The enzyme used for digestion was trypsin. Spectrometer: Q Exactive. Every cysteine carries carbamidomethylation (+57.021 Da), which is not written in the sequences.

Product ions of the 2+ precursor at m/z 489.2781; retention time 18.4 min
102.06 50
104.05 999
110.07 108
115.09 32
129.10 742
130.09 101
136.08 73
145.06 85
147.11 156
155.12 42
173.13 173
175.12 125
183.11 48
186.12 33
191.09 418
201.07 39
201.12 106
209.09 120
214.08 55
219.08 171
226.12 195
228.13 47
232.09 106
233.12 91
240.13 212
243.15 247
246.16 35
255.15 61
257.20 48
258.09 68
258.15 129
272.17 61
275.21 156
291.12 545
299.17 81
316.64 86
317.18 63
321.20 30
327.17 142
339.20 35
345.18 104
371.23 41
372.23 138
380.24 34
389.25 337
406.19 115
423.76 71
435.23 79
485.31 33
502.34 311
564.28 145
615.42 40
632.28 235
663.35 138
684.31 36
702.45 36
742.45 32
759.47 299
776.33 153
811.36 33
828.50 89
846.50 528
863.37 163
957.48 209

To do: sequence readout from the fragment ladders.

The precursor appears at m/z 489.2781 with charge 2+; its neutral mass is 976.542 Da.

The y series goes from the C-terminus, and its starting value is water plus a proton (19.018):
y1 147.11: +128.09 = K
y2 275.21: +128.10 = K
y3 389.25: +114.04 = N
y4 502.34: +113.09 = L/I
y5 615.42: +113.08 = L/I
y6 702.45: +87.03 = S
y7 759.47: +57.02 = G
y8 846.50: +87.03 = S
Gap from the last y ion to MH+: 131.05 = M

The peptide comes out as MSGSIINKK, calculated mass 976.538 Da. Note that the steps do not separate L from I.

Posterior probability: 99%
Assigned peaks:
imm M	104.05
y(1)-H2O	129.10
y(8)	846.50
a(2)	191.09
y(3)	389.25
y(4)	502.34
y(7)	759.47
int. NK	243.15
b(2)	219.08
y(1)	147.11
y(2)	275.21
y(3)-NH3	372.23
int. SGS	232.09
y(1)-NH3	130.09
y(8)-H2O	828.50
int. SG	145.06
y(8)++	423.76
b(3)-H2O	258.09
int. SGS-H2O	214.08
y(2)-H2O	257.20
int. IN	228.13
y(7)-H2O++	371.23
y(5)	615.42
b(2)-H2O	201.07
y(6)	702.45
y(7)++	380.24
y(4)-NH3	485.31
y(7)-NH3	742.45
Probable second peptide in the scan: LSGSPEACR (2+), giving y(1) 175.12, b(2) 201.12, b(3) 258.15, b(4) 345.18, y(3) 406.19, y(5) 632.28, y(7) 776.33, y(8) 863.37